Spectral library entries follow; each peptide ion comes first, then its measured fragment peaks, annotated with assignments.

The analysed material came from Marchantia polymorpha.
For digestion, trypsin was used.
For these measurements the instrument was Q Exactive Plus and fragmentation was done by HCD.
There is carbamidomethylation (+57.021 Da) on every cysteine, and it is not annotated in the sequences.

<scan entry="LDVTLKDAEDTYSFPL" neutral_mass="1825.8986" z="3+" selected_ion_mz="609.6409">
<mz>102.055 103.054 120.072 120.080 129.101 131.081 136.075 173.127 175.118 183.112 183.148 185.164 199.107 201.122 207.111 211.143 217.080 217.132 227.101 229.120 229.153 229.177 233.091 235.106 237.122 239.094 248.159 256.127 263.138 299.059 328.185 330.148 334.138 348.189 355.068 356.143 373.077 376.222 411.221 415.036 429.233 514.318 519.286 524.304 540.281 542.314 550.772 590.322 592.288 601.296 660.281 773.360 790.434 872.428 874.398 892.366 910.376 919.484 985.508 1100.538 1129.598 1183.563 1201.582 1433.646</mz>
<relInt>2 2 2 56 5 2 29 2 4 4 4 2 2 8 2 4 3 2 2 12 100 2 3 5 2 6 2 2 33 4 2 2 4 2 27 2 2 5 3 3 3 2 6 2 2 3 2 10 3 4 2 3 3 2 2 2 2 2 3 4 2 3 4 3</relInt>
<assignment>"immonium E" "" "" "immonium F" "" "" "immonium Y" "" "" "" "" "" "" "a2" "int(SF-CO)" "y2-H2O" "int(DT)" "" "" "b2" "y2" "" "" "int(SF)" "" "" "" "" "" "" "b3" "" "" "" "" "" "" "y3" "b4-H2O" "" "b4" "a5" "" "b5-H2O" "" "b5" "b10(2+)" "" "b11-H2O(2+)" "b11(2+)" "" "" "" "" "" "" "" "" "b9" "b10" "" "b11-H2O" "b11" "b13-H2O"</assignment>
</scan>
Assignment confidence: 99%